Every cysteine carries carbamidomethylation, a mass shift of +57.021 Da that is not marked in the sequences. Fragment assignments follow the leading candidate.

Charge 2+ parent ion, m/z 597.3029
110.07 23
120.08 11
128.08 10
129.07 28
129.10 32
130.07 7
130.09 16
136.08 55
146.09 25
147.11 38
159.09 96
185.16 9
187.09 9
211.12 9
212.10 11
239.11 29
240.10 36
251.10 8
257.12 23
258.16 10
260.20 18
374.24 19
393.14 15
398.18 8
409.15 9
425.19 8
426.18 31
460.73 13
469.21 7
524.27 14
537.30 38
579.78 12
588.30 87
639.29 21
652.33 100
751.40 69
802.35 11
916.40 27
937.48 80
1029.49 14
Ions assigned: y1 (147.11); y2 (260.20); y3 (374.24); y4 (537.30); y5 (652.33); y6 (751.40); y7 (937.48); b2 (257.12); y1-18 (129.10); y1-17 (130.09); y7-17(2+) (460.73); b2-18 (239.11); b2-17 (240.10); b3-18 (425.19); b3-17 (426.18); b4-18 (524.27); b5-18 (639.29); b6-18 (802.35); b7-18 (916.40); b8-18 (1029.49); precursor-18(2+) (588.30); DYN internal (393.14); Y immonium (136.08); W immonium (159.09)
First choice: QQWVDYNLK, 0.99
Modifications: none
Formula: C55H80N14O16
Monoisotopic mass: 1192.5877 Da
Error: +3.0 ppm
Share of listed intensity explained: 82%
Organism: Mus musculus
Residues the ladder does not order: none

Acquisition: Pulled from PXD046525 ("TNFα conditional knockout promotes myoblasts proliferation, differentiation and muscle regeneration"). Sample organism: Mus musculus. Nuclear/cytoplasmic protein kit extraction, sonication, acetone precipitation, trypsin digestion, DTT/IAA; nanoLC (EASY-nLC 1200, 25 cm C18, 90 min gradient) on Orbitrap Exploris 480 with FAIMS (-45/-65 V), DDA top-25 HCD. Sample conditions: material: primary myoblasts; genotype: floxed control (Tnf flox); time: 2 days differentiation; extract: cytoplasmic protein fraction. Protein cleavage by trypsin. Note that the data were acquired on Orbitrap Exploris 480 with HCD fragmentation.